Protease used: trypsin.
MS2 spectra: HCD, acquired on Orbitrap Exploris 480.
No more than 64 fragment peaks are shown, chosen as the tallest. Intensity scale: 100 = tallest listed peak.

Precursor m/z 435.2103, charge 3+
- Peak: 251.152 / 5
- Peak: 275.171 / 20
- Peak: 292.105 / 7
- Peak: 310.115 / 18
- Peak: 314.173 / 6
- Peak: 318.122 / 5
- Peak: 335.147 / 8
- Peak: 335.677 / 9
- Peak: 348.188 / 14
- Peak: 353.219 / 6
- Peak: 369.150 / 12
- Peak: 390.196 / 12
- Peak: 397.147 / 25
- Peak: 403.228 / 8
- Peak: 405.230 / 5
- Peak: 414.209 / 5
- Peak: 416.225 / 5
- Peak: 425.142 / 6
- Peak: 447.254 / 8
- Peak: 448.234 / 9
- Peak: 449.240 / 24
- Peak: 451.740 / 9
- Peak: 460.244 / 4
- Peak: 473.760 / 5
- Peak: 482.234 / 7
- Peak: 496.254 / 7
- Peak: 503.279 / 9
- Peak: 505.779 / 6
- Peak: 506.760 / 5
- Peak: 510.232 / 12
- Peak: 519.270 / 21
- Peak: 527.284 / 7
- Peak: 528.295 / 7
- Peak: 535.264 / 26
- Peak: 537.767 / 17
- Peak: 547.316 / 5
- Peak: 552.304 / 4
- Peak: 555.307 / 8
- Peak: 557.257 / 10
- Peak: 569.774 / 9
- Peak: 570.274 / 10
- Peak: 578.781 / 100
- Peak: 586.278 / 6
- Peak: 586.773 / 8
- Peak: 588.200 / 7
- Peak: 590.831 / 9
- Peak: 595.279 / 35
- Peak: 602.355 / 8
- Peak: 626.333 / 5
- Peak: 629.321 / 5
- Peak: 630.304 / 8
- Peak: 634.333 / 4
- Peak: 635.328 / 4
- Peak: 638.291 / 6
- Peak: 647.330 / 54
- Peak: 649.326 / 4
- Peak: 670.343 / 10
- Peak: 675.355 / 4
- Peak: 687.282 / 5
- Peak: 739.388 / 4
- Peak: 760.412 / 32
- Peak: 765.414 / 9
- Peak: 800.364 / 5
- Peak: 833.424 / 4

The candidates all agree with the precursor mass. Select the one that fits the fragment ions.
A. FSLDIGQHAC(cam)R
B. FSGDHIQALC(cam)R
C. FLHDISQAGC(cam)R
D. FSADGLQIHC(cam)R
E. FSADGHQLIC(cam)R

B, which is FSGDHIQALC(cam)R. b and y ions that find a matching peak: 4 for A, 8 for B, 3 for C, 3 for D and 4 for E.

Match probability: 99%
Annotated peaks: {"251.152": "HI internal", "310.115": "GDH internal", "318.122": "y2-NH3", "335.147": "y2", "397.147": "SGDH internal", "448.234": "y3", "449.240": "y7^2", "519.270": "y4", "535.264": "y9^2", "569.774": "y10-H2O^2", "570.274": "y10-H2O^2+i", "578.781": "y10^2", "630.304": "y5-NH3", "647.330": "y5", "760.412": "y6"}